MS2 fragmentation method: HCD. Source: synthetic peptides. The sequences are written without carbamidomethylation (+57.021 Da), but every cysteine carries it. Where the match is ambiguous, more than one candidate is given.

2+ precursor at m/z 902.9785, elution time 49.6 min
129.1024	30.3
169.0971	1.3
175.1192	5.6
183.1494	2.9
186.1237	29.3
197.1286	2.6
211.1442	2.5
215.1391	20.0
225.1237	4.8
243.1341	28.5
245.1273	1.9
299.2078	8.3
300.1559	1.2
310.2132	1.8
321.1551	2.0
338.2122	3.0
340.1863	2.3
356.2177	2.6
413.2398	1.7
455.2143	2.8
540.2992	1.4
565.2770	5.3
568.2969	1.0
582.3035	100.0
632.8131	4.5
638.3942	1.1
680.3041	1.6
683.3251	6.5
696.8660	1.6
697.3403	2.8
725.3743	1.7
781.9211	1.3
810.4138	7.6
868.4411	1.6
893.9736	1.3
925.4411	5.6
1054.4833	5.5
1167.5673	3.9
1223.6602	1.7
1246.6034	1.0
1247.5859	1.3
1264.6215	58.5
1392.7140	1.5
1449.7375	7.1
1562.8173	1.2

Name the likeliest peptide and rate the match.
ELIGKPLEDLDPFYR (0.99)

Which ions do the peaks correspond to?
{"582.3035": "y4+", "1264.6215": "y10+", "186.1237": "GK internal", "243.1341": "b2+", "215.1391": "a2+", "299.2078": "IGK internal", "810.4138": "y6+", "1449.7375": "y12+", "683.3251": "PLEDLD internal", "925.4411": "y7+", "175.1192": "y1+", "1054.4833": "y8+", "565.2770": "y4-NH3+", "225.1237": "b2-H2O+", "632.8131": "y10++", "1167.5673": "y9+", "183.1494": "PL-CO internal", "455.2143": "PLED internal", "356.2177": "b3+", "211.1442": "PL internal", "340.1863": "PLE internal", "321.1551": "y2-NH3+", "245.1273": "PF internal", "413.2398": "b4+", "725.3743": "y12++", "1223.6602": "b11+", "696.8660": "y11++", "680.3041": "y5-NH3+", "1392.7140": "y11+", "893.9736": "prec-H2O++", "781.9211": "y13++", "1247.5859": "y10-NH3+", "1562.8173": "y13+", "1246.6034": "y10-H2O+", "568.2969": "PLEDL internal"}

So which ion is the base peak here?
The peak at m/z 582.3035 is assigned to y4+, which represents the last 4 residues (PFYR), charge 1+.

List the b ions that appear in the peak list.
b2, b3, b4 and b11.

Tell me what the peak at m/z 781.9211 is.
m/z 781.9211 is assigned as y13++, that is, the last 13 residues (IGKPLEDLDPFYR), charge 2+.

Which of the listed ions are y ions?
y1, y4, y6, y7, y8, y9, y10, y11, y12 and y13.